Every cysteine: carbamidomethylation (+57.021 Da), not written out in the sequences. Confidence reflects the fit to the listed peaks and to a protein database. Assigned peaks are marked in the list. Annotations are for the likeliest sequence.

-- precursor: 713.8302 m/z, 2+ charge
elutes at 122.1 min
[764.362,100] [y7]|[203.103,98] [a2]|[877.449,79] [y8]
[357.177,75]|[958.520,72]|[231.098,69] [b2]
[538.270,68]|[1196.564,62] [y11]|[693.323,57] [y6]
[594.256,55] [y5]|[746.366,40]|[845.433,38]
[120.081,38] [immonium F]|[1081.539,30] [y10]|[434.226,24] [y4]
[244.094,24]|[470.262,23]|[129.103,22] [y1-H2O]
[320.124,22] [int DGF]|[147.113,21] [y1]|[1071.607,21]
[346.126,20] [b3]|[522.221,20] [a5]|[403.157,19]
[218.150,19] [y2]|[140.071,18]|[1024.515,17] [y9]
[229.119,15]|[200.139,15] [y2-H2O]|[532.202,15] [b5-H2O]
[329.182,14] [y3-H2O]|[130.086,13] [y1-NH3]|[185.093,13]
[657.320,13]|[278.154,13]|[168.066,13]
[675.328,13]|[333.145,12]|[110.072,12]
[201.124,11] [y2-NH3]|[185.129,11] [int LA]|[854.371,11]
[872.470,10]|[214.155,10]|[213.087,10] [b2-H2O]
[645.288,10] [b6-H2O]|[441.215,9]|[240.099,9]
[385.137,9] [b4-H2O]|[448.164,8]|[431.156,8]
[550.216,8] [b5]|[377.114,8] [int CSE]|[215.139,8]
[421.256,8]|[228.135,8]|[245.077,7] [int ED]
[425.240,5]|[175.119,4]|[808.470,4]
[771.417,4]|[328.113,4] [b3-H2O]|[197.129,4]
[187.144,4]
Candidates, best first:
1) TEDGFLAVCSEAK, 99%
Mods: only the fixed ones
Intensity explained: 59%
Bond coverage: 10 of 12
Source protein: Asparagine synthetase [glutamine-hydrolyzing] (ASNS, P08243)
Precursor neutral mass: 1425.646 Da
Order not fixed by the main ion series: T1-E2, S10-E11
Apparently also in the isolation window: IDQILVAHPYMK (2+), giving b2 229.119, y2 278.154, b3 357.177, y3 441.215, b4 470.262, y4 538.270, y5 675.328, y6 746.366, y7 845.433, y8 958.520, y9 1071.607

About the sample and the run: The sample under study is from Homo sapiens. Recorded for this sample: strain: HEK293T; material: cells; method: Q Exactive, data-dependent MS/MS. Note that fragmentation was by HCD.